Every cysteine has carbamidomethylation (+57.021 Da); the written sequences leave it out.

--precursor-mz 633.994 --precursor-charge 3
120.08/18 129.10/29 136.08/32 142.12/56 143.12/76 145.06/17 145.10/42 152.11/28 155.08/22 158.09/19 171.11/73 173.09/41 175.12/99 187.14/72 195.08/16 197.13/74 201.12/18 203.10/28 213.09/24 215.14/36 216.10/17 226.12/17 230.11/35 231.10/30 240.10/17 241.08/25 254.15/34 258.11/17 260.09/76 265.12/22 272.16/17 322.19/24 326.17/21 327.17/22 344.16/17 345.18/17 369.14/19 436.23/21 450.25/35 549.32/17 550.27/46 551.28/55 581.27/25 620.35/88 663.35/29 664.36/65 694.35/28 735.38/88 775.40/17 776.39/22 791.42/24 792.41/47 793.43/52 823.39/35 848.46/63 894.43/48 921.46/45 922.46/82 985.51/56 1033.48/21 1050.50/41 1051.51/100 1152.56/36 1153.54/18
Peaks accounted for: 175.12 y1, 450.25 y3, 549.32 y4, 620.35 y5, 735.38 y6, 848.46 y7, 985.51 y8, 171.11 b2, 272.16 b3, 158.09 y1-NH3, 254.15 b3-H2O, 143.12 a2, 344.16 internal TQN, 345.18 internal ATAT, 120.08 imm. F
Ranked matches:
* VATATQNTQHLDAVFQR (near certain)
Chemical formula: C81H130N26O27; Calculated mass: 1898.9599 Da; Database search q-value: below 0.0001; Protein's organism: Proteus mirabilis

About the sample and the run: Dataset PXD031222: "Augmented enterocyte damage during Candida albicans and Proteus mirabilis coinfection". The study's record names Candida albicans and Proteus mirabilis HI4320. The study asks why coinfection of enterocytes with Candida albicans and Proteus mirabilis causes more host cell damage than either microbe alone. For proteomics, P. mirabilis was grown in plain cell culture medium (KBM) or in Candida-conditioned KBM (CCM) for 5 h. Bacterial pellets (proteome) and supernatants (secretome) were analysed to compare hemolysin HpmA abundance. Pellets were bead-beaten in SDS lysis buffer; supernatants were concentrated on C4 SPE. Proteins were reduced, alkylated, acetone-precipitated and digested with trypsin/LysC. Nano-LC on a 50 cm C18 column, positive ESI, Q Exactive HF data-dependent Top15 HCD, label-free. Experimental condition: strain: HI4320; medium: KBM cell culture medium; treatment: none (unconditioned medium); time: 5 h. The protease used was trypsin. The mass spectrometer was Q Exactive HF.